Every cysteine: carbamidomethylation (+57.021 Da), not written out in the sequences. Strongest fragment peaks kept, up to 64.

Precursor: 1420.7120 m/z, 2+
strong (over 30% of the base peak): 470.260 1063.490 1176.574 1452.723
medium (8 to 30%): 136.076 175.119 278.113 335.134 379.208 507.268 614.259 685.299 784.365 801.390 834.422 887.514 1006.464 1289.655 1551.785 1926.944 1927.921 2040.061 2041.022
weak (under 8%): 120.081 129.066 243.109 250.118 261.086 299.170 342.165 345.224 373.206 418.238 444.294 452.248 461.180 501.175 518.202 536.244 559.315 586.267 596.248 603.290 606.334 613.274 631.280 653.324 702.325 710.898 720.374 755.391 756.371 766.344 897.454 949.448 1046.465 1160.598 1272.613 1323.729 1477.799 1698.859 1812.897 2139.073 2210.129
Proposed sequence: MSNQGIAVLNNFVYLIGGDNNVQGFR (prob. 0.99)
Error: +0.7 ppm
Matched intensity: 64%
Backbone bonds with an ion: 19 of 25
Protein match: Kelch-like protein 22 (KLHL22, Q53GT1)
Neutral mass: 2839.409 Da
Order taken from the database: M1-Q4, F12-V13, Y14-L15, G24-F25
Fragment matches:
120.081,immonium F
136.076,immonium Y
175.119,y1
243.109,internal NQ
299.170,internal QGI
379.208,y3
461.180,b4
501.175,b5-NH3
507.268,y4
518.202,b5
603.290,a6
606.334,y5
613.274,b6-H2O
614.259,b6-NH3
631.280,b6
685.299,b7-NH3
702.325,b7
720.374,y6
784.365,b8-NH3
801.390,b8
834.422,y7
897.454,b9-NH3
949.448,y8
1006.464,y9
1046.465,y10-NH3
1063.490,y10
1176.574,y11
1272.613,b12-NH3
1452.723,y13
1698.859,y15
1812.897,y16
1926.944,y17
2139.073,y19
2210.129,y20

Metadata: Biological source: Homo sapiens. The peptides come from proteins digested with trypsin. Fragmented using HCD.